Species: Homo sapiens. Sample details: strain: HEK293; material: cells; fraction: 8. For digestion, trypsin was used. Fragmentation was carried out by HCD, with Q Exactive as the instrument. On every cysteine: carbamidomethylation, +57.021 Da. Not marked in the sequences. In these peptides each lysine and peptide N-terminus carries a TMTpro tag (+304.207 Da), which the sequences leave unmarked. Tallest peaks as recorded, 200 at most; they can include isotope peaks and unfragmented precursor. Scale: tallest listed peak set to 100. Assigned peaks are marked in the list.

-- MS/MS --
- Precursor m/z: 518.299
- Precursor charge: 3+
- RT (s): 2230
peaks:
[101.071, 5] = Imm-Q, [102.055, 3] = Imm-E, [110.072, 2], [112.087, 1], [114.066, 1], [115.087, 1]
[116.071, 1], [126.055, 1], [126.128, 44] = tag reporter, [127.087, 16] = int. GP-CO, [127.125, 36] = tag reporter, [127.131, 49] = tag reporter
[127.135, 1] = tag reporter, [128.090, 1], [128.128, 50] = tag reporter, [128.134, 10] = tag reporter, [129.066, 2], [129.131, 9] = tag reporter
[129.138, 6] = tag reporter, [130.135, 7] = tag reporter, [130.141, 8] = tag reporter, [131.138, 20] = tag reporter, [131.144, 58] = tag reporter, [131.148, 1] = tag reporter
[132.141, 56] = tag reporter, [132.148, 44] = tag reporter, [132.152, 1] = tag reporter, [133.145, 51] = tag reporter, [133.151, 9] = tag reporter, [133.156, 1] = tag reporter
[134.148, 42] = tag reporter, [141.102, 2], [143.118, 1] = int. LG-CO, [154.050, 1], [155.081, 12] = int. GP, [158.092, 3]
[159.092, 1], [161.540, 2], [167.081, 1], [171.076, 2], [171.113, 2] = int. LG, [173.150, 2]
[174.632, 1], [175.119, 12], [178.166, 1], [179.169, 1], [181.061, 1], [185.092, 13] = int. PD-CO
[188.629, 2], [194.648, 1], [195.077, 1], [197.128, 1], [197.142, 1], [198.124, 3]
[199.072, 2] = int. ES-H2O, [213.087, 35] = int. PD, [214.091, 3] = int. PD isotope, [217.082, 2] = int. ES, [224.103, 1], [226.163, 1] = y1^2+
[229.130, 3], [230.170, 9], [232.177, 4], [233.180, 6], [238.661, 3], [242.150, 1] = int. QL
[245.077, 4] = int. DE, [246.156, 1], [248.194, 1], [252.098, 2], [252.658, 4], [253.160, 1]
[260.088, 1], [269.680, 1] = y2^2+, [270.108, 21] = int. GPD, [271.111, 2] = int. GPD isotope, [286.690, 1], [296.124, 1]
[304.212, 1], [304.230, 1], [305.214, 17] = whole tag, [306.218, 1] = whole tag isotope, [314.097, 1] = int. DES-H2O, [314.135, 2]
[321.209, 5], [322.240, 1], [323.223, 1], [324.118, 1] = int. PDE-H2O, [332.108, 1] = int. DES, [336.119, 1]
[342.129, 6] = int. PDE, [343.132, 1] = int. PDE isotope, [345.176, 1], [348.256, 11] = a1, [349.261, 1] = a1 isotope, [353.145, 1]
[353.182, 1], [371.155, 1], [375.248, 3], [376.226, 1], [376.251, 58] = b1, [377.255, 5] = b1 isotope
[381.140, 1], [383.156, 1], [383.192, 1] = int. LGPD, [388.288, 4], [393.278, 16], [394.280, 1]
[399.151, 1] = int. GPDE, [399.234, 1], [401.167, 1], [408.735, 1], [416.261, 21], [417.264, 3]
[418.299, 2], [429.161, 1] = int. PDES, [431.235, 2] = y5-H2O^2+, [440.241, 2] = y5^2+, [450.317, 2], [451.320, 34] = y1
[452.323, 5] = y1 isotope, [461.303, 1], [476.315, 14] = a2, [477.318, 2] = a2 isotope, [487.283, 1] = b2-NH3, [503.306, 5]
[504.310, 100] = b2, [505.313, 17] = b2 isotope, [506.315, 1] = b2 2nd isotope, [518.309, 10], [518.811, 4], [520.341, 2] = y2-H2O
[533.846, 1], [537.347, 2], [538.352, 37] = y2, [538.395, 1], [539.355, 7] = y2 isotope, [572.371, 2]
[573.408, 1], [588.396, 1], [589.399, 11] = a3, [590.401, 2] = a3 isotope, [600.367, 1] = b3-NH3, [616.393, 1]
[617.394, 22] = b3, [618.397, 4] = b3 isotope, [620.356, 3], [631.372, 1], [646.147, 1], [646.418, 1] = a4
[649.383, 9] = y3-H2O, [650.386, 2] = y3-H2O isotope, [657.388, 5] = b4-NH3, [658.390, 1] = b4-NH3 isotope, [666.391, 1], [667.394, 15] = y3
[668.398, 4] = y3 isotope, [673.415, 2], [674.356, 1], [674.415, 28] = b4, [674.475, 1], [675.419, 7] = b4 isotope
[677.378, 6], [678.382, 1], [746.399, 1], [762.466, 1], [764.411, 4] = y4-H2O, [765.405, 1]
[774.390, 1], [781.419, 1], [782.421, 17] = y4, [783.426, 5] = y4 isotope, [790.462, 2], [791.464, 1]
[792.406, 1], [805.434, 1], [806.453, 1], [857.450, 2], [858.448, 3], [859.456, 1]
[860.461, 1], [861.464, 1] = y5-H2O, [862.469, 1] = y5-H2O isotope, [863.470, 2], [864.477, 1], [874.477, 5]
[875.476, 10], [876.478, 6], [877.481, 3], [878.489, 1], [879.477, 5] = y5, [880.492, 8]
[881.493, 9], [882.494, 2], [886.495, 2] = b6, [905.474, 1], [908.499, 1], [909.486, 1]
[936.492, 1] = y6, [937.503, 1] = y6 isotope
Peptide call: AQLGPDESK
Estimated confidence: 0.99
Chemical formula: C55[13C]14H115N13[15N]4O22
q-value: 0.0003
Protein: Histidine--tRNA ligase, cytoplasmic (HARS1, P12081)
Residues: 43-51
Precursor neutral mass: 1551.875 Da
Residues the ladder does not order: none